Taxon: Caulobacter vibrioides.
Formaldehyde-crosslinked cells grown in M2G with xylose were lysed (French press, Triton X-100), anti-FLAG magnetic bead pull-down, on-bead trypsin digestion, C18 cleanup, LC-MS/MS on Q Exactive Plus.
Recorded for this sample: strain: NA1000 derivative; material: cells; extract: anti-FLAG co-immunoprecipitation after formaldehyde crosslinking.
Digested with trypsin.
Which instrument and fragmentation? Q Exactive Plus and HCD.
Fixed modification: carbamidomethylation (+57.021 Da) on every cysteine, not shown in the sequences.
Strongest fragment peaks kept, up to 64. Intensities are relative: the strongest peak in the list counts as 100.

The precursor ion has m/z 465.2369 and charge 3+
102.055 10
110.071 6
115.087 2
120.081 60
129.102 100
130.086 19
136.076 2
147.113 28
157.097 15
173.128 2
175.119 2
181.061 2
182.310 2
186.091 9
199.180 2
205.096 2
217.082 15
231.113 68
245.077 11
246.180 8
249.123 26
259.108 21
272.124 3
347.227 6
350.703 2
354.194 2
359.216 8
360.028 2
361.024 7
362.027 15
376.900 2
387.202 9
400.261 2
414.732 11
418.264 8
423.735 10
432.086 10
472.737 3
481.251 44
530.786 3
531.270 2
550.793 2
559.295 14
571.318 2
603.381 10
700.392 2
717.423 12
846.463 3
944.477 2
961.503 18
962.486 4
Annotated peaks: 102.055 a1; 120.081 immonium F; 129.102 y1-H2O; 130.086 y1-NH3; 147.113 y1; 157.097 int. GV; 205.096 int. FG; 217.082 int. DE-CO; 245.077 int. DE; 246.180 y2; 249.123 a2; 259.108 b2-H2O; 272.124 int. GVD; 347.227 y3; 350.703 y7-NH3^2+; 354.194 y10^3+; 359.216 y7^2+; 400.261 y4-H2O; 414.732 y8-H2O^2+; 418.264 y4; 423.735 y8^2+; 472.737 y9-NH3^2+; 481.251 y9^2+; 530.786 y10^2+; 559.295 y11^2+; 603.381 y6; 700.392 y7-NH3; 717.423 y7; 846.463 y8; 944.477 y9-NH3; 961.503 y9
Suggested sequence: EFGVDENGKATVK (99%)
PTMs: none
Molecular formula: C60H96N16O22
Theoretical neutral mass: 1392.6885 Da
Explained intensity: 76%
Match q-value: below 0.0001
Species: Caulobacter vibrioides